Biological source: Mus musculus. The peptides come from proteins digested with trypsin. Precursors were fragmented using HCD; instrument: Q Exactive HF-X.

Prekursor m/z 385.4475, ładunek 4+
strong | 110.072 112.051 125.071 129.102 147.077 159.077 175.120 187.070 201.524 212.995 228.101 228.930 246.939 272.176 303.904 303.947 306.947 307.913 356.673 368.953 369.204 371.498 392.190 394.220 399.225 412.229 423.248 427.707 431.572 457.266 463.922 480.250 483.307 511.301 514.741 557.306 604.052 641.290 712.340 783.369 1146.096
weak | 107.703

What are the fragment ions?
110.07 (imm. H) | 175.12 (y(1)) | 356.67 (y(6)^2+) | 392.19 (y(7)^2+) | 394.22 (b(4)-H2O) | 412.23 (b(4)) | 427.71 (y(8)^2+) | 511.30 (b(5)) | 514.74 (y(10)^2+) | 641.29 (y(5)) | 712.34 (y(6)) | 783.37 (y(7))

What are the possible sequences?
RPASVSSAAAEHEAR
Estimated confidence: almost certain

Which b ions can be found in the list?
b4 and b5.

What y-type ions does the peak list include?
y1, y5, y6, y7, y8 and y10.